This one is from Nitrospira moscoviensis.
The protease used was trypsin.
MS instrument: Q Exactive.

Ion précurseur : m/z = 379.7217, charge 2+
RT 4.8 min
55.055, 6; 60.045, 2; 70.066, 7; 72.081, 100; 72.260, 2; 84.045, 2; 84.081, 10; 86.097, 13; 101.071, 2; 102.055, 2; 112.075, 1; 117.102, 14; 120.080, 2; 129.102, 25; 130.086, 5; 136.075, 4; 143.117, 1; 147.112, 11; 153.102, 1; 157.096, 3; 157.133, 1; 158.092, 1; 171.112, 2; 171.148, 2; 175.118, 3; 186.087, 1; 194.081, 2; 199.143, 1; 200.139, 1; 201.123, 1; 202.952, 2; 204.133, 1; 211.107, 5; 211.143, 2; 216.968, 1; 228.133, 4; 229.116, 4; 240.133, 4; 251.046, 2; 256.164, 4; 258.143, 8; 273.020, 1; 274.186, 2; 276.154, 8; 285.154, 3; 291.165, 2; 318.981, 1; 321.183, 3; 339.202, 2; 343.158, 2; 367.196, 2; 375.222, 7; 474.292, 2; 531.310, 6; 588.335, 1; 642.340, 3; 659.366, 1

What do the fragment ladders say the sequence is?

The precursor ion (m/z 379.7217, charge 2+) has a neutral mass of 757.429 Da.

The y-ion series, read from the C-terminus, with a start of 19.018 (water plus a proton):
y1 147.112: +128.094 = K
y2 276.154: +129.042 = E
y3 375.222: +99.068 = V
y4 474.292: +99.070 = V
y5 531.310: +57.018 = G
y6 659.366: +128.056 = Q
Taking the last y ion from MH+ leaves 99.07 = V

b-ion series, N-terminus onward, starting at 1.007 (a proton):
b2 228.133: +227.126 = perhaps A + R, or L/I + N, or Q + V (order unknown)
b3 285.154: +57.021 = G

The peptide comes out as VQGVVEK, calculated mass 757.433 Da.

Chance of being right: 99%
Fragment assignments: 147.11 is y1 | 276.15 is y2 | 375.22 is y3 | 474.29 is y4 | 531.31 is y5 | 659.37 is y6 | 228.13 is b2 | 285.15 is b3 | 129.10 is y1-H2O | 130.09 is y1-NH3 | 258.14 is y2-H2O | 642.34 is y6-NH3 | 321.18 is y6-H2O²⁺ | 211.11 is b2-NH3 | 367.20 is b4-NH3 | 200.14 is a2 | 157.10 is int(GV) | 158.09 is int(QG-CO) | 171.15 is int(VV-CO) | 186.09 is int(QG) | 199.14 is int(VV) | 201.12 is int(VE-CO) | 229.12 is int(VE) | 256.16 is int(GVV) | 72.08 is imm V | 84.05 is imm E-H2O | 84.08 is imm K-NH3 | 101.07 is imm Q | 102.06 is imm E